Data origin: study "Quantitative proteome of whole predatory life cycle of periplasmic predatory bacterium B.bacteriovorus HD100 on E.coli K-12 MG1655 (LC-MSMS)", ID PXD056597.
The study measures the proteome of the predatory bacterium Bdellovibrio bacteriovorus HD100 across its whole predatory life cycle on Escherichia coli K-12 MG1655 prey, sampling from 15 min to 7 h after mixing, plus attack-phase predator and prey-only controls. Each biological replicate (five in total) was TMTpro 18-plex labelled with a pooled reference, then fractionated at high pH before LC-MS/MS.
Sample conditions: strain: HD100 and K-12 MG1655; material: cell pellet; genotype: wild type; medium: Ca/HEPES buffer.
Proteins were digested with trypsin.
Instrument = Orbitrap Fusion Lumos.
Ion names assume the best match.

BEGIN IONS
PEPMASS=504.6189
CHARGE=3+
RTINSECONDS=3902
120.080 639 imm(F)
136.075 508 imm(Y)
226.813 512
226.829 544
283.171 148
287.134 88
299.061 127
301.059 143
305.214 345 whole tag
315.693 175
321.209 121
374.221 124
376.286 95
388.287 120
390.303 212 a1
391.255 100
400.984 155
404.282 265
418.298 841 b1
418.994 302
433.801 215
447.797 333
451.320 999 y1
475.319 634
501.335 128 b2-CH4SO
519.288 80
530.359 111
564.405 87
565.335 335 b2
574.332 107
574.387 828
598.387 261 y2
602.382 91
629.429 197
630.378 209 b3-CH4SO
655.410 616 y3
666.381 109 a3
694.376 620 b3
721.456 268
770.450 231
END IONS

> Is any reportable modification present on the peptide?
Yes, the following: a TMTpro tag on the N-terminus, oxidation on M2 and a TMTpro tag on K7.

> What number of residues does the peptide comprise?
7 residues.

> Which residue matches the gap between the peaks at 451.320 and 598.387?
gap=147.067; residue=phenylalanine (F); residue mass=147.068

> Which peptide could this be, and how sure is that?
[TMTpro]-IM[Oxidation]EYGFK[TMTpro]
Assignment confidence: near certain

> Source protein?
DNA-directed RNA polymerase subunit beta' (rpoC, Q6MJ10), residues 611 to 617.

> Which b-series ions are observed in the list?
b1, b2 and b3.

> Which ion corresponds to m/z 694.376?
The ion b3 accounts for m/z 694.376: the first 3 residues (IME), charge 1+.

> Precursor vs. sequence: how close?
The expected m/z is 504.6190, making the error -0.1 ppm.